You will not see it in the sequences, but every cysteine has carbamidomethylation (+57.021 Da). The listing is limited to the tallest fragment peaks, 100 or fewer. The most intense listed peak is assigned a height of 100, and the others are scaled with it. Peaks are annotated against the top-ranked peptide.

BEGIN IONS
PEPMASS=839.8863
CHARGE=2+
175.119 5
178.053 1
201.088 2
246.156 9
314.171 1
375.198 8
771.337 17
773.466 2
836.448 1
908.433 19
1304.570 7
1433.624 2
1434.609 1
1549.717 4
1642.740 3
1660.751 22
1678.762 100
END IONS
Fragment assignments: 175.119 is y1, 201.088 is b2, 246.156 is y2, 314.171 is b3, 375.198 is y3, 771.337 is y7, 908.433 is b9, 1304.570 is b13, 1433.624 is b14, 1549.717 is y15, 1678.762 is prec
Peptide: EALLSSAVDHGSDEAR + a sodium ion in place of a proton (+21.982 Da) (site open)
Confidence in the match: 40%
Measured neutral mass: 1677.758 Da

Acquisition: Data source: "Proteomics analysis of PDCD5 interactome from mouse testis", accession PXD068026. The origin of the sample is Mus musculus. Sample details: material: testis; genotype: wild type; extract: PDCD5 immunoprecipitate. enzyme=trypsin. What were the spectra measured on? Q Exactive Plus. Fragments with a clear isotope pattern were recalculated as singly charged ions.